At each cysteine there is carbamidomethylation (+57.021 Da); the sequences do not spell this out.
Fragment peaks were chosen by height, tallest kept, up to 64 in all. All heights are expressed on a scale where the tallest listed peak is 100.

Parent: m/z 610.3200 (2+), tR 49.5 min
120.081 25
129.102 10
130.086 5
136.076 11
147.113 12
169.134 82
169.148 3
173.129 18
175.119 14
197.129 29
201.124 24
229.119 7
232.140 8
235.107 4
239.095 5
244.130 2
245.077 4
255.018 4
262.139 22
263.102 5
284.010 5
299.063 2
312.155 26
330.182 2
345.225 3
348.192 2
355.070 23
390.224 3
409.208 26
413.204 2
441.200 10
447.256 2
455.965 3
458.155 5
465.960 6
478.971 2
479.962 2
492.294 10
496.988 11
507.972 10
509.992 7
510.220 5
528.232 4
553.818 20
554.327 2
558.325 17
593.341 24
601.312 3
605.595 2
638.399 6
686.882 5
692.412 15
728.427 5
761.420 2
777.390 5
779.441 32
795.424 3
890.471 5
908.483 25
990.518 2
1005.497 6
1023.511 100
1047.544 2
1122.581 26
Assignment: PVDESVTFIGR [very high, 99%]
Calculated monoisotopic mass: 1218.6245 Da
Mass error: +0.8 ppm
Explained intensity: 66%
Bond coverage: 10 of 10
Species: Homo sapiens
Neutral mass: 1218.625 Da
Order not fixed by the main ion series: none
Fragment matches: F immonium = 120.081 | a2 = 169.134 | VT-28 internal = 173.129 | y1 = 175.119 | b2 = 197.129 | VT internal = 201.124 | y2 = 232.140 | DE internal = 245.077 | b3 = 312.155 | VTF-18 internal = 330.182 | y3 = 345.225 | VTF internal = 348.192 | y7^2 = 390.224 | a4 = 413.204 | b4 = 441.200 | y4 = 492.294 | b5-18 = 510.220 | b5 = 528.232 | y5 = 593.341 | p-18^2 = 601.312 | y6 = 692.412 | y7 = 779.441 | y8-18 = 890.471 | y8 = 908.483 | y9-18 = 1005.497 | y9 = 1023.511 | y10 = 1122.581

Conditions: The biological source of the sample is Homo sapiens. Method used for fragmentation: HCD.